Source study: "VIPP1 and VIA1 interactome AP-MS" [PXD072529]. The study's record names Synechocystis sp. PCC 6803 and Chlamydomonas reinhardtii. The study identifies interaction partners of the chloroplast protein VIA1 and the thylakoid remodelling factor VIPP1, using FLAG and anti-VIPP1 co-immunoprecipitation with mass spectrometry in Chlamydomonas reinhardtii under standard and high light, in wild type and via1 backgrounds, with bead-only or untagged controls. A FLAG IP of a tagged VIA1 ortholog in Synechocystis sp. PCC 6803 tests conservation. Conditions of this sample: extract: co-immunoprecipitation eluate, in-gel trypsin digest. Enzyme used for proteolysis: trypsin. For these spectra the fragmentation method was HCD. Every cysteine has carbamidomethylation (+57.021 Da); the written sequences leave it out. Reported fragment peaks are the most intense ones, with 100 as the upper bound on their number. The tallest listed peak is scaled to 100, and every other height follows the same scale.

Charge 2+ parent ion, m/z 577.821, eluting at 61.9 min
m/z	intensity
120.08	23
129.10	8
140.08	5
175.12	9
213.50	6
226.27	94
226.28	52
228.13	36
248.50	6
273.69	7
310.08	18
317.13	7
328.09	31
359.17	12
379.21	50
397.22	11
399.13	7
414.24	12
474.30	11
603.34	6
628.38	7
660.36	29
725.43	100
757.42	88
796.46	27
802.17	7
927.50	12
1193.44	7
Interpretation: LNMAPTIPAAR
Match probability: 0.99
Other possibilities: none in contention
Modifications: none
Chemical formula: C50H87N15O14S
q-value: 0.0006
Protein: Small ribosomal subunit protein uS4c (rps4, P48270)
Residues: 119-129
Measured neutral mass: 1153.627 Da
Marked peaks:
| m/z | ion |
|---|---|
| 175.12 | y1 |
| 228.13 | b2 |
| 317.13 | internal-NMA |
| 359.17 | b3 |
| 397.22 | y4-17 |
| 414.24 | y4 |
| 628.38 | y6 |
| 725.43 | y7 |
| 796.46 | y8 |
| 927.50 | y9 |